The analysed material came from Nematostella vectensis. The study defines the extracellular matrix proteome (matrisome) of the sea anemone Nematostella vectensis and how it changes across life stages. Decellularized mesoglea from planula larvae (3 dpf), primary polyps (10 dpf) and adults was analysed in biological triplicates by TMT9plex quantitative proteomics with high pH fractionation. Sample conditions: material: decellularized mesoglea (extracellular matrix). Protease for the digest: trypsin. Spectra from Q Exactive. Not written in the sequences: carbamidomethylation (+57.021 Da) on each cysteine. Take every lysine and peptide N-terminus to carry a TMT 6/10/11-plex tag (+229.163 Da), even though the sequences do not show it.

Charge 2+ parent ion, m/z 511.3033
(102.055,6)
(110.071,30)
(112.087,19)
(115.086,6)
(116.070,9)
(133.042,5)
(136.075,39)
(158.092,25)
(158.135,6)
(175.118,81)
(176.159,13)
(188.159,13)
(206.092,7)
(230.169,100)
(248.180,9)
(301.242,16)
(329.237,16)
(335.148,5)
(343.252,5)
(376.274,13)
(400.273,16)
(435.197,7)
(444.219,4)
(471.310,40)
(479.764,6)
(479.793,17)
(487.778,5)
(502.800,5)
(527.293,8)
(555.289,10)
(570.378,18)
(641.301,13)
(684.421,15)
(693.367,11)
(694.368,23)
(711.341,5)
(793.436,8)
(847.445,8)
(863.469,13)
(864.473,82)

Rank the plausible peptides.
VAAVNYR
Probability correct: 0.98

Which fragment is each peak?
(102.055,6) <unassigned>
(110.071,30) <unassigned>
(112.087,19) <imm(R-NH3)>
(115.086,6) <unassigned>
(116.070,9) <unassigned>
(133.042,5) <unassigned>
(136.075,39) <imm(Y)>
(158.092,25) <y1-NH3>
(158.135,6) <unassigned>
(175.118,81) <y1>
(176.159,13) <unassigned>
(188.159,13) <unassigned>
(206.092,7) <unassigned>
(230.169,100) <whole tag>
(248.180,9) <unassigned>
(301.242,16) <a1>
(329.237,16) <b1>
(335.148,5) <unassigned>
(343.252,5) <unassigned>
(376.274,13) <unassigned>
(400.273,16) <b2>
(435.197,7) <y3-NH3>
(444.219,4) <unassigned>
(471.310,40) <b3>
(479.764,6) <unassigned>
(479.793,17) <unassigned>
(487.778,5) <unassigned>
(502.800,5) <unassigned>
(527.293,8) <unassigned>
(555.289,10) <unassigned>
(570.378,18) <b4>
(641.301,13) <unassigned>
(684.421,15) <b5>
(693.367,11) <y6>
(694.368,23) <unassigned>
(711.341,5) <unassigned>
(793.436,8) <unassigned>
(847.445,8) <unassigned>
(863.469,13) <unassigned>
(864.473,82) <unassigned>

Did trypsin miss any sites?
No, none.

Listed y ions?
y1 and y6.

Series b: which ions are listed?
b1, b2, b3, b4 and b5.